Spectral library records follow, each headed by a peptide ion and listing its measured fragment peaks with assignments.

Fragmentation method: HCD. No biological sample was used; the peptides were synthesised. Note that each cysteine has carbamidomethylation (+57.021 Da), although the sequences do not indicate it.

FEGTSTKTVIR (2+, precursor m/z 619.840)
(101.071,6)
(102.055,9) imm. E
(110.071,13)
(120.081,53) imm. F
(129.102,100)
(130.086,16)
(136.076,28)
(147.113,25)
(158.092,8) y1-NH3
(159.076,5) internal GT
(171.149,13)
(173.128,9) internal TV-CO
(175.119,34) y1
(180.102,6)
(183.113,6) internal TV-H2O
(186.090,5)
(186.124,5)
(197.129,11)
(198.127,6)
(199.146,5)
(199.181,6)
(201.123,10) internal TV
(215.138,6)
(216.095,5)
(226.118,11)
(227.101,5)
(229.119,6)
(230.111,6)
(230.149,5) internal TK
(240.136,6)
(244.094,6)
(249.124,42) a2
(258.146,13)
(270.112,7)
(277.118,12) b2
(307.145,6)
(334.142,6) b3
(387.271,5) y3
(402.752,6) y7 2+
(457.202,6)
(473.530,5)
(474.269,7)
(481.784,15) y9 2+
(488.322,18) y4
(537.303,8) y10-H2O 2+
(537.643,5)
(546.312,12) y10 2+
(549.909,6)
(576.319,8)
(613.325,5)
(616.417,14) y5
(673.366,6)
(717.458,13) y6
(726.982,6)
(736.375,5)
(768.564,5)
(804.495,26) y7
(833.387,5)
(841.413,6)
(862.397,5)
(945.539,6) y9-NH3
(962.564,41) y9
(1111.081,6)
(1234.089,5)
How sure: 0.99